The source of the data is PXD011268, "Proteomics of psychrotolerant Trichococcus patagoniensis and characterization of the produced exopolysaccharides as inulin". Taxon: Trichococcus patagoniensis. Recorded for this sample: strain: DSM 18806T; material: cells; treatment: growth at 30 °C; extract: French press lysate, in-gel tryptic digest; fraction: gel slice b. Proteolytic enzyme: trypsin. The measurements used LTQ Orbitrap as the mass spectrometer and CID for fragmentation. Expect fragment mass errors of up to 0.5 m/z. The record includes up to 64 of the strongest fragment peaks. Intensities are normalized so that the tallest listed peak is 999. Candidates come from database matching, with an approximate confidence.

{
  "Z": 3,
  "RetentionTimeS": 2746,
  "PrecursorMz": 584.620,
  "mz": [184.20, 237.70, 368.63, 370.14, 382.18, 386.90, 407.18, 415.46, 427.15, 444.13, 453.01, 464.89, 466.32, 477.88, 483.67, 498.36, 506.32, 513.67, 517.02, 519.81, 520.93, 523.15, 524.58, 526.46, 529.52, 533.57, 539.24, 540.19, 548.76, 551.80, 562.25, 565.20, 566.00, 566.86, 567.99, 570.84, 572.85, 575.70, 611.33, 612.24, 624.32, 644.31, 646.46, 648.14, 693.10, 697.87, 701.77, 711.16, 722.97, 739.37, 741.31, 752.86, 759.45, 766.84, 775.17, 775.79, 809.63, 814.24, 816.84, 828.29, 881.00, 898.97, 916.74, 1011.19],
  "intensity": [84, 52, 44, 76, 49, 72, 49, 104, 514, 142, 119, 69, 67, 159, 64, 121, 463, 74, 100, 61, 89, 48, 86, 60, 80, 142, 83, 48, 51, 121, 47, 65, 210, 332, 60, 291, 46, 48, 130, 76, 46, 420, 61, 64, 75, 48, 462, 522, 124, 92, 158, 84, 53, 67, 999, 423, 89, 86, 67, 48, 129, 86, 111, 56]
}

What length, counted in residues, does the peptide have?
Number of residues: 15.

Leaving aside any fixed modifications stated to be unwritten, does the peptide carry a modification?
No, there is none to report.

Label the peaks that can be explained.
427.15 [y7^2+]; 477.88 [y8^2+ +T]; 506.32 [y9^2+ +G]; 570.84 [y10^2+ +E]; 644.31 [y11^2+ +F]; 701.77 [y12^2+ +D]; 775.17 [y13^2+ +F]; 741.31 [b6]; 739.37 [y6-NH3]

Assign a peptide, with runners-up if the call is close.
#1 DSFDFEGTPFHLIAR - confident, 99%

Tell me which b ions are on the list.
b6.

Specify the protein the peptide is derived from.
GTPase Der (der, A0A2T5ILJ8), residues 420 to 434.